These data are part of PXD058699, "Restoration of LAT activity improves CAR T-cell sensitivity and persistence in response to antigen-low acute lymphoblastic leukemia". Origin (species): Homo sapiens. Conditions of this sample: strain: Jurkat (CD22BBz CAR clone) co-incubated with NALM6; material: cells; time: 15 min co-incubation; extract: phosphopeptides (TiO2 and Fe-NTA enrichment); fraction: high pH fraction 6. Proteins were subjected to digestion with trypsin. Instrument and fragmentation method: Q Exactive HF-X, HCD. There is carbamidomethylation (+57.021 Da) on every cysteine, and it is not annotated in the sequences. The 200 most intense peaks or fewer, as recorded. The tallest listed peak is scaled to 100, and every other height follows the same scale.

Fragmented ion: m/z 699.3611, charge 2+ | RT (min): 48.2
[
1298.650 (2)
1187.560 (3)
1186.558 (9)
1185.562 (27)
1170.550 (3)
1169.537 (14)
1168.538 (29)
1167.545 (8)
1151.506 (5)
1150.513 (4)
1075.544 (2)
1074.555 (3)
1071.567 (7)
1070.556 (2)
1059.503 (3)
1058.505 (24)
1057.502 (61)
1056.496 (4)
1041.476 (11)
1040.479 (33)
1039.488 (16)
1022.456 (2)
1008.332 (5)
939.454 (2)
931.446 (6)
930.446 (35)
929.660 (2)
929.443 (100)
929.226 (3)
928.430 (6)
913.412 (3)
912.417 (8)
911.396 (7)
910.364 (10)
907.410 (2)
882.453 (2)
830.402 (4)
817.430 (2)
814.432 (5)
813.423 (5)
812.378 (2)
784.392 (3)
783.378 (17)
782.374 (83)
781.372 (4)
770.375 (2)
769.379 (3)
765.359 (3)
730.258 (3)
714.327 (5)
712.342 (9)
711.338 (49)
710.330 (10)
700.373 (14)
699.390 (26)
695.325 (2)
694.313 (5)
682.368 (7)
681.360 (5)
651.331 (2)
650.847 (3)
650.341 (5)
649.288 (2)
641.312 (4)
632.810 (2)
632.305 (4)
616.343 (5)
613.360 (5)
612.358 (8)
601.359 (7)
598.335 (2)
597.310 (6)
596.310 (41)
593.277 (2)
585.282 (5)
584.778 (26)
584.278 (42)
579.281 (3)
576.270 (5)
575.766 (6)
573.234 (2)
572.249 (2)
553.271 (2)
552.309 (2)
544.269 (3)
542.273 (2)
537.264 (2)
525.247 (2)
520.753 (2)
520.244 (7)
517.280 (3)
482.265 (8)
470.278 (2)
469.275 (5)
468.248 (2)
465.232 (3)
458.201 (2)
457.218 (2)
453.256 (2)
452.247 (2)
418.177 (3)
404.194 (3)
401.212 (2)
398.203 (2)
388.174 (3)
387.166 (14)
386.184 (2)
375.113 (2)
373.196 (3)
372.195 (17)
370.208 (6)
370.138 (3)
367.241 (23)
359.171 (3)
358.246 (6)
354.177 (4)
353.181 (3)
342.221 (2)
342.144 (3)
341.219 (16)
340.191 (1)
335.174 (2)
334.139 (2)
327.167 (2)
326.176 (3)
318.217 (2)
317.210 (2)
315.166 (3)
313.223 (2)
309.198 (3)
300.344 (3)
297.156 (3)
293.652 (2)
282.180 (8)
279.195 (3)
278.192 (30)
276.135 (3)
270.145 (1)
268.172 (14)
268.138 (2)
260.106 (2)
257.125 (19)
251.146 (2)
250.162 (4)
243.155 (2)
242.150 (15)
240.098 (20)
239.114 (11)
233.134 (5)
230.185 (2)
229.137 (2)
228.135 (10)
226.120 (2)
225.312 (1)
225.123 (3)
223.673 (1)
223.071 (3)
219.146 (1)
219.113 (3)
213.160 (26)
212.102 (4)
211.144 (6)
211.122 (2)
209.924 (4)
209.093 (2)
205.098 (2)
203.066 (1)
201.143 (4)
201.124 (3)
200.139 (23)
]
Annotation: y2 (268.172), y3 (367.241), y4 (482.265), y5 (596.310), y6 (711.338), y7 (782.374), y8 (929.443), y9 (1057.502), y10 (1185.562), y11 (1298.650), b2 (213.160), b3 (341.219), b4 (469.275), b5 (616.343), y2-H2O (250.162), y2-NH3 (251.146), y5-NH3 (579.281), y6-NH3 (694.313), y8-NH3 (912.417), y9-H2O (1039.488), y9-NH3 (1040.479), y9-H2O 2+ (520.244), y10-H2O (1167.545), y10-NH3 (1168.538), y10-H2O 2+ (584.278), y11-NH3 2+ (641.312), b4-NH3 (452.247), b5-H2O (598.335), a3 (313.223), FA internal (219.113), LQ internal (242.150), QQ internal (257.125), QF internal (276.135), FAD internal (334.139), LQQ internal (370.208), QQF internal (404.194), LQQF internal (517.280), LQ internal isotope (243.155), b3 isotope (342.221), b4 isotope (470.278), y10-H2O 2+ isotope (584.778), y10-H2O 2+ 2nd isotope (585.282), y5 isotope (597.310), y6 isotope (712.342), y7 isotope (783.378), y8 isotope (930.446), y8 2nd isotope (931.446), y9-NH3 isotope (1041.476), y9 isotope (1058.505), y9 2nd isotope (1059.503), y10-NH3 isotope (1169.537), y10-NH3 2nd isotope (1170.550), y10 isotope (1186.558), y10 2nd isotope (1187.560)
Best candidate: VLQQFADNDVSR[+6.0201] (very strong, 99%)
PTMs: a heavy SILAC label on R12
Formula: C53[13C]6H94N18O21
Backbone bonds with an ion: 10 of 11
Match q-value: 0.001
From protein: Peroxisomal multifunctional enzyme type 2 (HSD17B4, P51659)
Species: Homo sapiens